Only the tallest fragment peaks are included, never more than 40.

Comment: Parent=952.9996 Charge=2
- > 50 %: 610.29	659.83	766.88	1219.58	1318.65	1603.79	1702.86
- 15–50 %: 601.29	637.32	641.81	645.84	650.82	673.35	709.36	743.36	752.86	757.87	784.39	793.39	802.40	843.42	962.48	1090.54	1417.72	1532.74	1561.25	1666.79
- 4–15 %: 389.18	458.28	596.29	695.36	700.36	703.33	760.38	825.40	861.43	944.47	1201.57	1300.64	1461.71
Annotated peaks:
673.35,b7
760.38,b8
861.43,b9
962.48,b10
1090.54,b11
1219.58,b12
610.29,b12++
1318.65,b13
659.83,b13++
1417.72,b14
709.36,b14++
1532.74,b15
766.88,b15++
1603.79,b16
802.40,b16++
1702.86,b17
743.36,b8-NH3
843.42,b9-H2O
1201.57,b12-H2O
601.29,b12-H2O++
1300.64,b13-H2O
650.82,b13-H2O++
700.36,b14-H2O++
757.87,b15-H2O++
793.39,b16-H2O++
944.47,prec-NH3++
Leading candidate: TKDLGGTSTTQEVVDAVIA (prob. 99%)
Elemental formula: C80H137N21O32
Calculated monoisotopic mass: 1903.9739 Da
Precursor error: +5.7 ppm
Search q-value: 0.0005
From protein: Isocitrate dehydrogenase [NAD] regulatory subunit 1, mitochondrial (IDH1, Q8LFC0)
Measured neutral mass: 1903.985 Da
Cleavage: one end was not made by the enzyme

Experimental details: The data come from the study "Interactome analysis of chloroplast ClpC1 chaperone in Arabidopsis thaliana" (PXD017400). Species sampled: Arabidopsis thaliana. The sample: material: rosette leaf, StrepTactin affinity eluate. Proteolysis was carried out with trypsin. The data come from Q Exactive.